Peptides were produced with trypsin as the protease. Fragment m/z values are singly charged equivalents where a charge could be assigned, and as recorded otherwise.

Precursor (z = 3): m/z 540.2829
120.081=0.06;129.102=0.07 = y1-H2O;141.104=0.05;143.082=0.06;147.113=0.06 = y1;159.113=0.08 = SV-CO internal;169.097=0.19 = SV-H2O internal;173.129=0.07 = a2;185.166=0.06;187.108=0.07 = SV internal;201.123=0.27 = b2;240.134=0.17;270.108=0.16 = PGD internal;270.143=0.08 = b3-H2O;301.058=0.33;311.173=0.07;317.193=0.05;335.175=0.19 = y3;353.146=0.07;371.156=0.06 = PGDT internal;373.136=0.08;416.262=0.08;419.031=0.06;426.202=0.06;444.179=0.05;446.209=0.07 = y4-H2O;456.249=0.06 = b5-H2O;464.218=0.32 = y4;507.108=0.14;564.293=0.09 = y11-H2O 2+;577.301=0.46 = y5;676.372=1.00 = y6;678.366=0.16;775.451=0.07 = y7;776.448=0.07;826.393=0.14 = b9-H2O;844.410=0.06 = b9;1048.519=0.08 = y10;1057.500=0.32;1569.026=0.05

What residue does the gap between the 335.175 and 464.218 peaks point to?
The residue matching the gap of 129.043 is glutamate (E), residue mass 129.043.

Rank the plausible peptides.
- LSSVSPGDTVVIEGMK (0.99)

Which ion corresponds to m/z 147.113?
At m/z 147.113 the ion is y1, which denotes the last residue (K), charge 1+.

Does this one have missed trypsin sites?
No site was missed.